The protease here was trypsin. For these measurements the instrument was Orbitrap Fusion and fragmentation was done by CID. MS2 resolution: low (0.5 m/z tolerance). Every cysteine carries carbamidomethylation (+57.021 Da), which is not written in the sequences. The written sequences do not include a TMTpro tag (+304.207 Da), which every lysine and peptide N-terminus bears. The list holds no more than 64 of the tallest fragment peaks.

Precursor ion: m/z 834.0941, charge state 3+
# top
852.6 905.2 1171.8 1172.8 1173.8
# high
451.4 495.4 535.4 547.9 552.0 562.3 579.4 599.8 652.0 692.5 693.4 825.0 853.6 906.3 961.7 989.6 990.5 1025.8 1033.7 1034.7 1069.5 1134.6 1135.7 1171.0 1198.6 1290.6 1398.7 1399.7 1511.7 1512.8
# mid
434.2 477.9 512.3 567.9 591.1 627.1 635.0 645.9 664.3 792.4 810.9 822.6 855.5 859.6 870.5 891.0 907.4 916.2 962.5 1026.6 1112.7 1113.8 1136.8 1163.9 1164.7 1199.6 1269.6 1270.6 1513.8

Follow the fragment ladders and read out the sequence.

In neutral form, the 3+ precursor at m/z 834.0941 has a mass of 2499.260 Da.

Beginning at water plus a proton (19.018), read the y ions from the C-terminus:
y1 451.4: +432.4 = K(+304.21)
y2 579.4: +128.0 = Q
y3 692.5: +113.1 = L/I
y4 852.6: +160.1 = C(+57.02)
y5 989.6: +137.0 = H
MH+ minus the last y ion: 1510.7 = residues not identified by this step

b ions in order from the N-terminus, measured from a proton (1.007):
b1 434.2: +433.2 = E with the terminal +304.21
b2 535.4: +101.2 = T
b3 664.3: +128.9 = E
b4 792.4: +128.1 = Q
b6 1069.5: +277.1 = possibly N + Y (order not shown)
b7 1198.6: +129.1 = E
b8 1269.6: +71.0 = A
b9 1398.7: +129.1 = E
b10 1511.7: +113.0 = L/I

Partial sequence: ETEQ[277.1 Da]EAELHCLQK. Leu and Ile weigh the same, so both are written L.

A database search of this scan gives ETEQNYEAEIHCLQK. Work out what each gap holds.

NY weighs 277.106, for the gap of 277.1.
Whole peptide: calculated 2499.256 Da, measured 2499.260.

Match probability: 0.99
Annotation:
434.2	b1
451.4	y1
495.4	y5++
535.4	b2
552.0	y6++
562.3	y2-NH3
579.4	y2
591.1	b7-H2O++
599.8	b7++
652.0	y8++
664.3	b3
692.5	y3
693.4	y3 isotope
792.4	b4
825.0	b11++
852.6	y4
853.6	y4 isotope
905.2	b12++
961.7	b13++
989.6	y5
990.5	y5 isotope
1025.8	b14++
1069.5	b6
1198.6	b7
1199.6	b7 isotope
1269.6	b8
1270.6	b8 isotope
1398.7	b9
1399.7	b9 isotope
1511.7	b10
1512.8	b10 isotope